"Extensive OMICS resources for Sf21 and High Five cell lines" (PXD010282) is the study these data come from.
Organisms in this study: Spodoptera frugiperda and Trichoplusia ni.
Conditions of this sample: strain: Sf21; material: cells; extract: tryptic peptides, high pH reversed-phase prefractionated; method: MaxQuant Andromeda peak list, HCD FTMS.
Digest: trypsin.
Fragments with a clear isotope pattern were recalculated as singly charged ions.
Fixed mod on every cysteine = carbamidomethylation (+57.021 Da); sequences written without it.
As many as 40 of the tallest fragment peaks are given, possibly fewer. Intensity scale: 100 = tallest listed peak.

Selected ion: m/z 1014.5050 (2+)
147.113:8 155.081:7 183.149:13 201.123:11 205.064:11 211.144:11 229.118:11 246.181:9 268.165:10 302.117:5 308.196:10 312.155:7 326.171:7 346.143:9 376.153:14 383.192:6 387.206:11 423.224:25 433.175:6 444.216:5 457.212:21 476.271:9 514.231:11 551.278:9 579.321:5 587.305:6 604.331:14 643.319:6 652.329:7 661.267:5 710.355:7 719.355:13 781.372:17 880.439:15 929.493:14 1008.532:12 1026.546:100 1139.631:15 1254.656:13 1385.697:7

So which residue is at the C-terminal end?
Lysine (K)

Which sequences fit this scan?
DLM(+15.99)GPLMDLPPIDQTEVK
Estimated confidence: 99%

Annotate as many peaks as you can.
147.11 y1; 155.08 internal GP; 183.15 internal PL-CO; 201.12 a2; 205.06 internal M(+15.99)G; 211.14 internal PL; 229.12 b2; 246.18 y2; 268.17 internal GPL; 302.12 internal M(+15.99)GP; 308.20 internal LPP; 312.16 b3-CH4SO; 326.17 internal DLP; 376.15 b3; 423.22 internal DLPP; 433.18 b4; 457.21 internal PLMD; 476.27 y4; 587.31 y5-NH3; 604.33 y5; 652.33 internal PPIDQT; 710.36 b7-CH4SO; 719.36 y6; 929.49 y8; 1008.53 y9-H2O; 1026.55 y9; 1139.63 y10; 1254.66 y11; 1385.70 y12

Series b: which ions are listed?
b2, b3 and b4.

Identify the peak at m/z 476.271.
The annotation at m/z 476.271 is y4, which stands for the last 4 residues (TEVK), charge 1+.